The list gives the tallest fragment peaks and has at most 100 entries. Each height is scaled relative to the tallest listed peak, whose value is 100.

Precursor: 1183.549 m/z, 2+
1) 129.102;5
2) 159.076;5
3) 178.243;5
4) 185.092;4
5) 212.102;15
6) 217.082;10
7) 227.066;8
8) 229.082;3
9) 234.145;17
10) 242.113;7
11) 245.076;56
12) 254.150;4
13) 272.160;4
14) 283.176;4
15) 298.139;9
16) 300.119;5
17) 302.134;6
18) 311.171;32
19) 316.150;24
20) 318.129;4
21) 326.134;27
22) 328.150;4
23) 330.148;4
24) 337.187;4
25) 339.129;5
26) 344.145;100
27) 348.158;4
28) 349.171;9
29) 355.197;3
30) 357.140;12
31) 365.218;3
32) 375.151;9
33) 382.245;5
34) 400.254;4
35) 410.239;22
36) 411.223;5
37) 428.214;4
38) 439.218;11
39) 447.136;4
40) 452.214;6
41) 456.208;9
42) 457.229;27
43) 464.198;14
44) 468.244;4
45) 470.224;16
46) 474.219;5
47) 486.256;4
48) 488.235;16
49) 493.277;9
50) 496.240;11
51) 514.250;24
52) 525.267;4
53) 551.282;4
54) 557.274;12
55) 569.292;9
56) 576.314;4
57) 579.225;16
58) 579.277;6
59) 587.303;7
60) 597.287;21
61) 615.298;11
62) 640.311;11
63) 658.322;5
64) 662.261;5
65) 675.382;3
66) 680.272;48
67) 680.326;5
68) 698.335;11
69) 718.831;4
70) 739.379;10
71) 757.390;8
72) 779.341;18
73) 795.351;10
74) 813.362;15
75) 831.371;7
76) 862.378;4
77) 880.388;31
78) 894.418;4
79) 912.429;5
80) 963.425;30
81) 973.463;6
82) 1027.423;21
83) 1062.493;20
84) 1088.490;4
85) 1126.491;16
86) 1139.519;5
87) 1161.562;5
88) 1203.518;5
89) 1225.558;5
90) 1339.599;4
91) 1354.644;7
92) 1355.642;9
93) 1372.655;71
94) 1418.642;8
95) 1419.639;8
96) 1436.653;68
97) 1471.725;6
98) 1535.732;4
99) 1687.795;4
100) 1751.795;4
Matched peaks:
234.145 y2 +SK
349.171 y3 +D
464.198 y4 +D
579.225 y5 +D
680.272 y6 +T
779.341 y7 +V
880.388 y8 +T
1027.423 y9 +M[+15.9949]
1126.491 y10 +V
1225.558 y11 +V
1339.599 y12 +N
1436.653 y13 +P
718.831 y13^2
1535.732 y14 +V
1751.795 y16 +TD
245.076 b2 +[+42.0106]-SD
344.145 b3 +V
457.229 b4 +L
514.250 b5 +G
615.298 b6 +T
831.371 b8 +TD
129.102 y1-18
662.261 y6-18
862.378 y8-18
963.425 y9-64
1062.493 y10-64
1161.562 y11-64
1372.655 y13-64
1418.642 y13-18
1419.639 y13-17
1471.725 y14-64
1687.795 y16-64
227.066 b2-18
326.134 b3-18
439.218 b4-18
496.240 b5-18
597.287 b6-18
698.335 b7-18
813.362 b8-18
912.429 b9-18
217.082 a2
316.150 a3
486.256 a5
587.303 a6
159.076 int(GT)
212.102 int(PN)
254.150 int(LGT-18)
272.160 int(LGT)
300.119 int(TTD-18)
311.171 int(VPN)
318.129 int(TTD)
330.148 int(VM[+15.9949]T-18)
348.158 int(VM[+15.9949]T)
375.151 int(GTTD)
410.239 int(VPNV)
447.136 int(TDDD)
557.274 int(PNVVM[+15.9949])
658.322 int(PNVVM[+15.9949]T)
Top candidate: [+42.0106]-SDVLGTTDVPNVVM[+15.9949]TVTDDDSK
Estimated probability: 85%
Runners-up: something unlisted, probability 15%
Elemental formula: C97H160N24O42S
Explained intensity: 78%
Backbone bonds with an ion: 18 of 21
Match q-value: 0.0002
Measured neutral mass: 2365.083 Da

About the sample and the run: The sample was prepared from Prevotella intermedia ATCC 25611 = DSM 20706. Digestion of the proteins employed trypsin. MS/MS acquired on Orbitrap Fusion Lumos.